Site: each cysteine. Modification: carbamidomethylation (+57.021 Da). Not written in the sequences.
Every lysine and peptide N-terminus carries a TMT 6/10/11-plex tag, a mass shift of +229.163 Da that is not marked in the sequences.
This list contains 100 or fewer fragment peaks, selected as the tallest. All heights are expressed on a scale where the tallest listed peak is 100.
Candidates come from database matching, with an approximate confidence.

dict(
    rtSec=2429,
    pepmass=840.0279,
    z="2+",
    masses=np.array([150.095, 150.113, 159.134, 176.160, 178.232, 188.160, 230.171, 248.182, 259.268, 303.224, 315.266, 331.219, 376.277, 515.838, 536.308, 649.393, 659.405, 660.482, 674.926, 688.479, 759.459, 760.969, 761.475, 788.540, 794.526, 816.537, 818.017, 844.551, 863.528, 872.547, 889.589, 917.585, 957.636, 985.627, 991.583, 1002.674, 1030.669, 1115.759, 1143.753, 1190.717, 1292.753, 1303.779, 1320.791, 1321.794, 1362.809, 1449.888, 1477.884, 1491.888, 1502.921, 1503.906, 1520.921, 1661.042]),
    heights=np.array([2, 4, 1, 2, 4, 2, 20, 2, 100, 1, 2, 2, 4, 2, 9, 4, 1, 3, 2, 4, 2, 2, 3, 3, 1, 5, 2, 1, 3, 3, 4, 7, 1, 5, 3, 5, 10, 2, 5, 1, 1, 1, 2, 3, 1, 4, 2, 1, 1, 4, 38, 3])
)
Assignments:
| m/z | ion |
|---|---|
| 376.277 | y1 +K |
| 536.308 | y2 +C |
| 649.393 | y3 +I |
| 863.528 | y5 +TL |
| 991.583 | y6 +Q |
| 674.926 | y7++ +K |
| 331.219 | b1 +T |
| 688.479 | b2 +K |
| 816.537 | b3 +Q |
| 917.585 | b4 +T |
| 1030.669 | b5 +L |
| 515.838 | b5++ |
| 1143.753 | b6 +I |
| 1303.779 | b7 +C |
| 303.224 | a1 |
| 660.482 | a2 |
| 788.540 | a3 |
| 889.589 | a4 |
| 1002.674 | a5 |
| 1115.759 | a6 |
| 230.171 | cleaved tag |
Candidate: TKQTLICK, probability 99%
Modifications: only the fixed ones
Elemental formula: C66[13C]12H138N15[15N]3O19S
Theoretical neutral mass: 1678.0420 Da
Cleavages seen: 7 of 7
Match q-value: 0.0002
Protein match: Spore cortex-lytic enzyme (sleB, P50739)
Residues whose order the peaks leave open: none

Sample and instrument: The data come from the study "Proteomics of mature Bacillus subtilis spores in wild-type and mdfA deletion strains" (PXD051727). organism=Bacillus subtilis PY79. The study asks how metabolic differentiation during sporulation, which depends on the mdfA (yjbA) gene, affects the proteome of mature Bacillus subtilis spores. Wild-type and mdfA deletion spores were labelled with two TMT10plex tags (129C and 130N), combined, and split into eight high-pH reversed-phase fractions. Sample conditions: strain: PY79; material: mature spores; extract: high pH reversed-phase peptide fraction; fraction: 8. Digestion: trypsin. Data acquired on Orbitrap Fusion.